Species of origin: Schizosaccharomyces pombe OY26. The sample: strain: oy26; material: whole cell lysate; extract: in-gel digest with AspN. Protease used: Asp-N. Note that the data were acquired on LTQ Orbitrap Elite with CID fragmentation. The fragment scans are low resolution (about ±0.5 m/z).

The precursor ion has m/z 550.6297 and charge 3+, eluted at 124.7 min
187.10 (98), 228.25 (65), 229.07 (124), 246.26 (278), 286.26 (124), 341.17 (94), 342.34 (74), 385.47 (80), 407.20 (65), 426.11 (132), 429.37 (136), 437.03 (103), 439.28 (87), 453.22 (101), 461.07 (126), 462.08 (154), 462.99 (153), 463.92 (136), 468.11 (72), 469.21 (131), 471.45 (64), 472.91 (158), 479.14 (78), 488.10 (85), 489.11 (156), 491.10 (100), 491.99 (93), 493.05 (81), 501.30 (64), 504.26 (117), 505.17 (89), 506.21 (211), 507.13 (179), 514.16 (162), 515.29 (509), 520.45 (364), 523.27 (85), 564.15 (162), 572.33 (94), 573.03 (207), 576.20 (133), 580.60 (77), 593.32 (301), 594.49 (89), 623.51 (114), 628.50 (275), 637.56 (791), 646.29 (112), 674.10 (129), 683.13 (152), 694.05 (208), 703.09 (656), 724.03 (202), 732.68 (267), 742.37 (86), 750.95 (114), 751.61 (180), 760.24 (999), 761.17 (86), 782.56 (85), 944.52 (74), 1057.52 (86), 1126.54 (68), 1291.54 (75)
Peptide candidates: {"DAVDSLKQSLSFINL": 0.99}
Chemical formula: C73H120N18O25; Calculated mass: 1648.8672 Da; Explained intensity: 56%; Bond coverage: 10 of 14; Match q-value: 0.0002; Protein match: Probable sulfite reductase [NADPH] flavoprotein component (SPCC584.01c, Q09878); Protein's organism: Schizosaccharomyces pombe; Observed mass: 1648.867 Da; Residues whose order the peaks leave open: D1-A2, D4-S5, L6-Q8
Explained peaks: b2 = 187.10 | y2-H2O = 228.25 | y2-NH3 = 229.07 | y2 = 246.26 | b3 = 286.26 | y3-H2O = 341.17 | b8²⁺ = 429.37 | b9²⁺ = 472.91 | b5 = 488.10 | y4 = 506.21 | b10-H2O²⁺ = 520.45 | b11²⁺ or y10-H2O²⁺ = 573.03 | y5-NH3 = 576.20 | y5 = 593.32 | y5 iso1 = 594.49 | b12-H2O²⁺ = 637.56 | b12²⁺ = 646.29 | y12²⁺ = 683.13 | b13-H2O²⁺ = 694.05 | b13²⁺ = 703.09 | y13²⁺ = 732.68 | b14-H2O²⁺ = 750.95 | b14²⁺ = 760.24 | b9 = 944.52 | b10 = 1057.52 | b11-H2O = 1126.54 | b12 = 1291.54